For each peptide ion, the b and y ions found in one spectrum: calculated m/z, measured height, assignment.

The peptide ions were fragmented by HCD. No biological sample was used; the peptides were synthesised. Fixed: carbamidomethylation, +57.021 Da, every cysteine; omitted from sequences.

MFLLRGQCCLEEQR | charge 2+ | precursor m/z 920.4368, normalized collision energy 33
175.119 51 y1+
279.116 64 b2+
303.178 100 y2+
392.200 47 b3+
432.220 36 y3+
505.284 4 b4+
561.263 11 y4+
583.767 5 b9++
661.385 24 b5+
668.298 5 y10++
674.347 8 y5+
704.830 4 b11++
724.840 5 y11++
781.382 5 y12++
834.377 13 y6+
846.465 7 b7+
994.408 13 y7+
1006.496 10 b8+
1122.467 7 y8+
1166.527 7 b9+
1179.488 69 y9+
1279.611 11 b10+
1408.653 32 b11+
1537.696 35 b12+
1665.755 11 b13+

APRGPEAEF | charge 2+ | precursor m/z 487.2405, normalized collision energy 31
166.086 91 y1+
169.097 1 b2+
240.140 1 b5++
295.129 2 y2+
304.661 17 b6++
325.198 9 b3+
340.180 12 b7++
382.220 3 b4+
404.701 6 b8++
451.722 1 y8++
479.272 3 b5+
608.315 100 b6+
679.352 90 b7+
805.384 3 y7+
808.395 97 b8+
902.437 4 y8+

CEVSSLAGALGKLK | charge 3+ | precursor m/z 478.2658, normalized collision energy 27
147.113 13 y1+
260.197 10 y2+
279.702 18 y5++
290.081 41 b2+
315.221 14 y6++
343.732 44 y7++
379.250 39 y8++
388.292 4 y3+
389.149 23 b3+
435.792 7 y9++
445.313 79 y4+
476.181 7 b4+
479.308 14 y10++
522.824 50 y11++
558.397 63 y5+
563.213 22 b5+
572.358 65 y12++
587.300 2 b12++
629.434 20 y6+
636.880 10 y13++
676.297 22 b6+
686.456 100 y7+
747.334 2 b7+
757.493 47 y8+
804.356 10 b8+
870.577 3 y9+
875.393 7 b9+
957.609 3 y10+
1044.641 2 y11+